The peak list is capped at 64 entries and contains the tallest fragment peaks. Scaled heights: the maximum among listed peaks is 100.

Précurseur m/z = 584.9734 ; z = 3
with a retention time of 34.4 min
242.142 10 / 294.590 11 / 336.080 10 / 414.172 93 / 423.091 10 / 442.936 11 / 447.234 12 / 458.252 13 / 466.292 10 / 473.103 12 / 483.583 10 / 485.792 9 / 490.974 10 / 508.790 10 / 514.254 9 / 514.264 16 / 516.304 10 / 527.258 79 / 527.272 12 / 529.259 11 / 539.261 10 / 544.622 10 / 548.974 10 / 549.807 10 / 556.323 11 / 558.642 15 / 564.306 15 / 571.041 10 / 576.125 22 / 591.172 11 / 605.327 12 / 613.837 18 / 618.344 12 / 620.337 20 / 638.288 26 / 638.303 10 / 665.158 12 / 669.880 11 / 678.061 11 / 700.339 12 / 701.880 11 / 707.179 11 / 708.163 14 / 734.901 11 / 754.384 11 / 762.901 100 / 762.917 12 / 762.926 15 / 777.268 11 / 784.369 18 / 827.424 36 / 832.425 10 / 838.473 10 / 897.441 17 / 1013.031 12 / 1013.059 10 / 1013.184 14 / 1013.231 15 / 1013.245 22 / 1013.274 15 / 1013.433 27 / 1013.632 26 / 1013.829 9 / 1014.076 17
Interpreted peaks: 414.172 = y5, 527.258 = y6 +L, 784.369 = y8 +EQ, 897.441 = y9 +L, 620.337 = y12(2+) +KTL, 669.880 = y13(2+) +V, 762.901 = y15(2+) +GE, 827.424 = y16(2+) +E, 514.254 = b5, 549.807 = b10(2+), 613.837 = b11(2+) +Q, 638.288 = y7-NH3, 754.384 = y15-NH3(2+), 838.473 = b8-H2O, 605.327 = b11-NH3(2+)
Best hit: VEGEVKTLLEQLGGSGH
Probability: 0.99
Calculated monoisotopic mass: 1751.9054 Da; Backbone bonds with an ion: 9 of 16; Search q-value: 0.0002; Source protein: NLR family member X1 (Nlrx1, Q3TL44); Protein positions: 959-975; Protein's organism: Mus musculus; Neutral mass: 1751.898 Da; Stretches of unproven order: G3-E4, K6-L8, G13-H17

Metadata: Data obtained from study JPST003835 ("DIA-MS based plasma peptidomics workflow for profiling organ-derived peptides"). This sample is of Mus musculus origin. Sample details: material: kidney; extract: endogenous peptide extract. Digestion: none; peptides measured without protease treatment. What were the spectra measured on? timsTOF HT.